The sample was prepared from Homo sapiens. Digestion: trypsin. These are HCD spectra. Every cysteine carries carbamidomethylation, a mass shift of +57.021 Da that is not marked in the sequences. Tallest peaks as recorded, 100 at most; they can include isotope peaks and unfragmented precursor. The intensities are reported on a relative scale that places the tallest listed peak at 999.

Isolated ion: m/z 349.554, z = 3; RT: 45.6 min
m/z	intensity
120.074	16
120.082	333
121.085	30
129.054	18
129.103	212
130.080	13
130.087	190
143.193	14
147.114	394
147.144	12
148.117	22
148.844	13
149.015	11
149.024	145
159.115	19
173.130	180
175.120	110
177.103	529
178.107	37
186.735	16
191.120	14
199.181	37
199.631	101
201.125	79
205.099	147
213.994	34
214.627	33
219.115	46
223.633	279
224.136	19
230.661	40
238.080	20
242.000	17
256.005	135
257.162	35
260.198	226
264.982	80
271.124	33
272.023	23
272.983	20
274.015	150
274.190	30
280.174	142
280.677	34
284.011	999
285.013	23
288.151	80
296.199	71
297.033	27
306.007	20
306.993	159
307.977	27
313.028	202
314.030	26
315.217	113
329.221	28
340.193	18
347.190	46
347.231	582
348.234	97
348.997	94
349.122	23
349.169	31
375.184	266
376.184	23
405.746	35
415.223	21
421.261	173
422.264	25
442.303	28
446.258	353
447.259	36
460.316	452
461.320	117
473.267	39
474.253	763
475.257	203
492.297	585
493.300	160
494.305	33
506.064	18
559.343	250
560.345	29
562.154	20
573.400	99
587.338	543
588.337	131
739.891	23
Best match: MRSVLISLK
How sure: high, 99%
Lower-ranked matches: none
Formula: C46H87N13O12S | Calculated mass: 1045.6318 Da | Explained intensity: 47% | From protein: Clathrin light chain A (CLTA, P09496) | Residues: 234-242 | Species: Homo sapiens | Precursor neutral mass: 1045.640 Da | Stretches of unproven order: M1-R2
Ion assignments: y1-H2O at 129.103, y1-NH3 at 130.087, y1 at 147.114, y1 iso1 at 148.117, y4^2 at 230.661, y2 at 260.198, b2-NH3 at 271.124, b2 at 288.151, y3-H2O at 329.221, a3 at 347.190, y3 at 347.231, y3 iso1 at 348.234, b3 at 375.184, b3 iso1 at 376.184, y4-H2O at 442.303, a4 at 446.258, a4 iso1 at 447.259, y4 at 460.316, y4 iso1 at 461.320, b4 at 474.253, b4 iso1 at 475.257, a5 at 559.343, a5 iso1 at 560.345, y5 at 573.400, b5 at 587.338, b5 iso1 at 588.337